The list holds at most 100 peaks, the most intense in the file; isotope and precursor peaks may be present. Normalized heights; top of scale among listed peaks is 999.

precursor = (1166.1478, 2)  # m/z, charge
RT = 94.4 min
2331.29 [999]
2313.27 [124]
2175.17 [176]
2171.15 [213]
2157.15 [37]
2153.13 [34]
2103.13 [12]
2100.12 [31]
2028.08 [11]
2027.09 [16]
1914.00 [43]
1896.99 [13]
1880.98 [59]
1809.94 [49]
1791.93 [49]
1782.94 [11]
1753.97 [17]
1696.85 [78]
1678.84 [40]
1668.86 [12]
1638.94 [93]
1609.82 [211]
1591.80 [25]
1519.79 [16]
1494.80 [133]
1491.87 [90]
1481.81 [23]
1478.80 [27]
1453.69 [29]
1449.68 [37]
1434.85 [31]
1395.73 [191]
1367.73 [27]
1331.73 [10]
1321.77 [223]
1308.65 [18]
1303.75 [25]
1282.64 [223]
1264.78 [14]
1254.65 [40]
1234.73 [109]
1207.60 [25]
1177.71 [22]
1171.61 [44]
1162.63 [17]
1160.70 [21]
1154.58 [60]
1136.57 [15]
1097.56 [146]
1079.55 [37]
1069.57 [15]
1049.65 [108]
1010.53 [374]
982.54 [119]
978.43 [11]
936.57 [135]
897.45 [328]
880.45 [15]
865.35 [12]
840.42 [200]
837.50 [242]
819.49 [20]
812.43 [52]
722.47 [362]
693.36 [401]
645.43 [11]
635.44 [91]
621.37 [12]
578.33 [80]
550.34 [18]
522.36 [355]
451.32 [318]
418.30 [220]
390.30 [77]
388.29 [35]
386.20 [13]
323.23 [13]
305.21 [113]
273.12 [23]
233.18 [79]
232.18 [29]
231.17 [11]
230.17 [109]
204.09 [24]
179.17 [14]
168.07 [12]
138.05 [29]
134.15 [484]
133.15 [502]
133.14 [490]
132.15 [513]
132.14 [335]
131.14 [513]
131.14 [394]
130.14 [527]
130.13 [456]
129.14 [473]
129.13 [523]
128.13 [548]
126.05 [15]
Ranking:
* (tmtpro)-LC(cam)DFGISGQLVDSIAK(tmtpro) (99%)
Elemental formula: C91[13C]14H173N21[15N]4O31S; Share of listed intensity explained: 90%; Cleavages seen: 15 of 15; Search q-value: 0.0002; Protein: mitogen-activated protein kinase kinase (Map2k4, A0ABK0L269); Residues: 281-296; Protein's organism: Rattus norvegicus; Precursor neutral mass: 2330.281 Da; Residues whose order the peaks leave open: none
Peak identities: 128.13 = reporter ion, 129.13 = reporter ion, 129.14 = reporter ion, 130.13 = reporter ion, 130.14 = reporter ion, 131.14 = reporter ion, 131.14 = reporter ion, 132.14 = reporter ion, 132.15 = reporter ion, 133.14 = reporter ion, 133.15 = reporter ion, 134.15 = reporter ion, 273.12 = internal-SGQ, 305.21 = cleaved tag, 386.20 = internal-ISGQ, 390.30 = a1, 418.30 = b1, 451.32 = y1, 522.36 = y2, 550.34 = a2, 578.33 = b2, 635.44 = y3, 693.36 = b3, 722.47 = y4, 812.43 = a4, 819.49 = y5-H2O, 837.50 = y5, 840.42 = b4, 897.45 = b5, 936.57 = y6, 982.54 = a6, 1010.53 = b6, 1049.65 = y7, 1069.57 = a7, 1079.55 = b7-H2O, 1097.56 = b7, 1136.57 = b8-H2O, 1154.58 = b8, 1177.71 = y8, 1234.73 = y9, 1254.65 = a9, 1282.64 = b9, 1303.75 = y10-H2O, 1321.77 = y10, 1367.73 = a10, 1395.73 = b10, 1434.85 = y11, 1491.87 = y12, 1494.80 = b11, 1591.80 = b12-H2O, 1609.82 = b12, 1638.94 = y13, 1668.86 = a13, 1678.84 = b13-H2O, 1696.85 = b13, 1753.97 = y14, 1791.93 = b14-H2O, 1809.94 = b14, 1880.98 = b15, 1914.00 = y15, 2331.29 = parent

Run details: The sample originates from Rattus norvegicus. Proteins were cut into peptides with trypsin. The mass spectrometer was Q Exactive HF.